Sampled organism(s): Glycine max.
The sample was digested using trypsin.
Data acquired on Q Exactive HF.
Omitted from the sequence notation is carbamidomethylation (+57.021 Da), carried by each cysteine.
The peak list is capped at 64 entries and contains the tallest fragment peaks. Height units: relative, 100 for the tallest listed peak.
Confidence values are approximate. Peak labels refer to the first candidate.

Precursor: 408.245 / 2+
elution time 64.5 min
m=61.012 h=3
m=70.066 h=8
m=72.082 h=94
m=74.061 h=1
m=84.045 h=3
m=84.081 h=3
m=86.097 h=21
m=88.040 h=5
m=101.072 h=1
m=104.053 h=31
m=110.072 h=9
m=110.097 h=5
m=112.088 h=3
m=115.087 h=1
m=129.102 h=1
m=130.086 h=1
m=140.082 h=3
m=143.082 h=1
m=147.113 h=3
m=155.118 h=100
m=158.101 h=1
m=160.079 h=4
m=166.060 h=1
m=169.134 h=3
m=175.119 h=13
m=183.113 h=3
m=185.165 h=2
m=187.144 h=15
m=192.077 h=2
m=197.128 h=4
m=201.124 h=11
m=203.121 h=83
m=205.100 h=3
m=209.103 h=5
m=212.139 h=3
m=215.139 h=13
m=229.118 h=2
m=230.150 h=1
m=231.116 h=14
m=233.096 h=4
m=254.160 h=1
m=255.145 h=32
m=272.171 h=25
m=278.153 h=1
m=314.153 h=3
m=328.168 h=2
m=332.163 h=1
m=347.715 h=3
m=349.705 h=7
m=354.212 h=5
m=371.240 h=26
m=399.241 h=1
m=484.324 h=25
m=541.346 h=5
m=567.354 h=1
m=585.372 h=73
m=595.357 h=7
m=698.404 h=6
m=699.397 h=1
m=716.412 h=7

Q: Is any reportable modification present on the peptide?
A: No, none to report.

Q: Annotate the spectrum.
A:
ion	m/z
V immonium	72.082
a2	203.121
y5	585.372
y2-17	255.145
M immonium	104.053
y3	371.240
y2	272.171
y4	484.324
L/I immonium	86.097
int TI-28	187.144
b2	231.116
int TI	215.139
y1	175.119
P immonium	70.066
y6	716.412
y6-18^2+	349.705
y6-18	698.404
y3-17	354.212
int VP	197.128
int MT	233.096
int MT-28	205.100
b3-18	314.153
int VP-28	169.134
R-17 immonium	112.088
T immonium	74.061
y2-18	254.160
b3	332.163
p-18^2+	399.241

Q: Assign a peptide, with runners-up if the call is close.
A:
  VMTIVPR 99%

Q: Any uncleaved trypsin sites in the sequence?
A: No missed cleavages.

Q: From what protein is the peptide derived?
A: Granule-bound starch synthase 1, chloroplastic/amyloplastic (LOC100817424, I1MKC8), residues 125 to 131 (other genes whose proteins hold it: 1).

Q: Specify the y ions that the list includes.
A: y1, y2, y3, y4, y5 and y6.

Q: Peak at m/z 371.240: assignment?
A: m/z 371.240 is y3: the last 3 residues (VPR), charge 1+.